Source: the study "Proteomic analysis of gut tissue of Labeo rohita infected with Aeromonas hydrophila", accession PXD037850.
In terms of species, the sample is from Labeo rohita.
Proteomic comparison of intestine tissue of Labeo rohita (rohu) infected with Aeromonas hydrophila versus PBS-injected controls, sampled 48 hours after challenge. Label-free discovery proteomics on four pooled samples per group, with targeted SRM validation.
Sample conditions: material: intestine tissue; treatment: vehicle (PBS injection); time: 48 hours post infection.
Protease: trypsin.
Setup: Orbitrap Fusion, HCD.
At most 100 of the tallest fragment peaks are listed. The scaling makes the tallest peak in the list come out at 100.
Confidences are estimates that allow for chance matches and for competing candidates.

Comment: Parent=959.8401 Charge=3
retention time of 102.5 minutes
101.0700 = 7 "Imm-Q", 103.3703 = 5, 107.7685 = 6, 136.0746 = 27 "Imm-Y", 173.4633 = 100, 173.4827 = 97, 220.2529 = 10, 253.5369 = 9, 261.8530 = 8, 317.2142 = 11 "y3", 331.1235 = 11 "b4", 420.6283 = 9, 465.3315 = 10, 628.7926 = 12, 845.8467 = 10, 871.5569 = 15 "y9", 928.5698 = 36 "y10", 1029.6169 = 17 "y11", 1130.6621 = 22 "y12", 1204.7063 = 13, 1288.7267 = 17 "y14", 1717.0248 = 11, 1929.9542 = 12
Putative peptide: SGDAPITMNQLGAAYVSATTGAVVTALGLK (60%)
Precursor neutral mass: 2876.498 Da